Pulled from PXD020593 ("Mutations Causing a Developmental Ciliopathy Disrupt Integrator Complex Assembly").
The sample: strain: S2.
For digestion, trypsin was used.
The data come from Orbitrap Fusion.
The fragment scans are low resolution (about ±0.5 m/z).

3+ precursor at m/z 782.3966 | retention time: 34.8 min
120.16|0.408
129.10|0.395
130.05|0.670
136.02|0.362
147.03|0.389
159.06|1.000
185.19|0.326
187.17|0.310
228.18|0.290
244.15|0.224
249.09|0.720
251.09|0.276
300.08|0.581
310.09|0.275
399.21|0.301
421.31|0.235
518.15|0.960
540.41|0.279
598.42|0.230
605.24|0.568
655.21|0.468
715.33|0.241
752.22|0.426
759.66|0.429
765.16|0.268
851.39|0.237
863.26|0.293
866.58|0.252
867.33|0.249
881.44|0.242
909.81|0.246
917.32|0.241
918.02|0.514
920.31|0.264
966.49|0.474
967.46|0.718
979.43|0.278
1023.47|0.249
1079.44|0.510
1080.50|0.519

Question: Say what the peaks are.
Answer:
120.16  F immonium
129.10  y1-H2O
147.03  y1
159.06  W immonium
244.15  y2-NH3
251.09  b2
300.08  b5(2+)
421.31  y3
518.15  y4
540.41  b10(2+)
598.42  b5
605.24  y5
655.21  b6
752.22  y6
851.39  b8
863.26  y7-NH3
966.49  b9
979.43  y8
1079.44  b10
1080.50  y9

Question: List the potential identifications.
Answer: HLLSFGPVDLWTVQFSPC(+57.02)NK
Conf.: 99%

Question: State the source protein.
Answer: Uncharacterized protein (Ski8, Q9XZ19, Drosophila melanogaster), residues 121 to 140.

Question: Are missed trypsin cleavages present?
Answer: The peptide contains none.

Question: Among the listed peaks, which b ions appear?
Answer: b2, b5, b6, b8, b9 and b10.